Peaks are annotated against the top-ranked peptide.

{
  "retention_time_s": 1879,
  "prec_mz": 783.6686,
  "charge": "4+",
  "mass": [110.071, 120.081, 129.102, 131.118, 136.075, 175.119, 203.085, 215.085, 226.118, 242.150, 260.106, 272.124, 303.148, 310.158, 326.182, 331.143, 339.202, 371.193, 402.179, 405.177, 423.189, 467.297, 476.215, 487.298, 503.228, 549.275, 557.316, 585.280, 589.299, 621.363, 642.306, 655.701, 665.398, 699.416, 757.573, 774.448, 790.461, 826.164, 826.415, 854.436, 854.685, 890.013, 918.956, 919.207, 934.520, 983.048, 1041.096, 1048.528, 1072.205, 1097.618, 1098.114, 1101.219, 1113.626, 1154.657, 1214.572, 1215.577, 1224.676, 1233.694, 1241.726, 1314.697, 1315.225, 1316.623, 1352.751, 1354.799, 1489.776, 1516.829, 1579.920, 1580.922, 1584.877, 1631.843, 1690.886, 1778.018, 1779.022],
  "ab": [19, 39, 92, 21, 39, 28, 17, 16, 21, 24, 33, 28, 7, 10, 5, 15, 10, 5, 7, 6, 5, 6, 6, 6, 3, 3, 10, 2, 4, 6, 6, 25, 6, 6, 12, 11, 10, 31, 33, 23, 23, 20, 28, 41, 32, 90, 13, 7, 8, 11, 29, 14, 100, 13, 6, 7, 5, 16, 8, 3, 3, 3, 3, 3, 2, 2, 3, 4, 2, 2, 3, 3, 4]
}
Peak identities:
y1 +R: 175.119
y4 +LAQ: 487.298
y7 +SSI: 774.448
y10 +PIE: 1113.626
y10(2+): 557.316
y11 +K: 1241.726
y11(2+): 621.363
y12 +L: 1354.799
y14 +PQ: 1579.920
y14(2+): 790.461
y16 +PT: 1778.018
y20(2+): 1097.618
b3 +GAM: 260.106
b4 +A: 331.143
b5 +A: 402.179
b6 +T: 503.228
a4: 303.148
PQL internal: 339.202
ATYS internal: 423.189
PQLK internal: 467.297
PTPQLK internal: 665.398
immonium Y: 136.075
y20(2+) 13C: 1098.114
y14 13C: 1580.922
y16 13C: 1779.022
What it could be:
- GAMAATYSALNSSKPTPQLKPIESSILAQR picked at isotope +1, weak
- GAMAATYSALN(deam)SSKPTPQLKPIESSILAQR, very weak
Measured neutral mass: 3130.645 Da (M+1 peak)

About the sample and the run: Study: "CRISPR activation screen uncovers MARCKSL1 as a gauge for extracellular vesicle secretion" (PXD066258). Species: Homo sapiens. The study asks how cells balance plasma membrane budding and late endosome fusion in extracellular vesicle release, following up a CRISPRa screen that identified MARCKSL1 as a regulator of CD63 surface display. These runs are gel bands from TurboID proximity biotinylation pull-downs used to find MARCKSL1 interaction partners in human cells. TurboID streptavidin pull-down gel bands; reduction, alkylation, in-gel trypsin digestion. Proteolysis: trypsin. The technique used to fragment the peptides was HCD.